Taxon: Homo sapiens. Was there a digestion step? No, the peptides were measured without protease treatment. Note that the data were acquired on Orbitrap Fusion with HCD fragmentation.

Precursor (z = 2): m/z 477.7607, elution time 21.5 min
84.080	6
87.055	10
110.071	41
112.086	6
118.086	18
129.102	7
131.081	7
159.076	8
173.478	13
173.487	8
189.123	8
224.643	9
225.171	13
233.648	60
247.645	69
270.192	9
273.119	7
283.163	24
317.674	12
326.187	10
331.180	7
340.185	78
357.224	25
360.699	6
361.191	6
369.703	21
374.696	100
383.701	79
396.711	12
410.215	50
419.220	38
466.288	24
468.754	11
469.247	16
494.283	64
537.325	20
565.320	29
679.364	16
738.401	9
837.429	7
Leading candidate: RLSHANSAV
Certainty: 99%
Modifications: none; Elemental formula: C39H67N15O13; Calculated monoisotopic mass: 953.5043 Da; Observed mass: 953.507 Da; Order not shown by the fragments: R1-L2
Interpreted peaks: 87.06 -> immonium N; 110.07 -> immonium H; 112.09 -> immonium R-NH3; 118.09 -> y1; 131.08 -> SA-CO internal; 159.08 -> SA internal; 189.12 -> y2; 247.65 -> b4(2+); 270.19 -> b2; 273.12 -> ANS internal; 283.16 -> b5(2+); 331.18 -> b6-H2O(2+); 340.19 -> b6(2+); 357.22 -> b3; 374.70 -> b7-H2O(2+); 383.70 -> b7(2+); 410.22 -> b8-H2O(2+); 419.22 -> b8(2+); 466.29 -> a4; 468.75 -> prec-H2O(2+); 469.25 -> prec-NH3(2+); 494.28 -> b4; 537.33 -> a5; 565.32 -> b5; 679.36 -> b6; 837.43 -> b8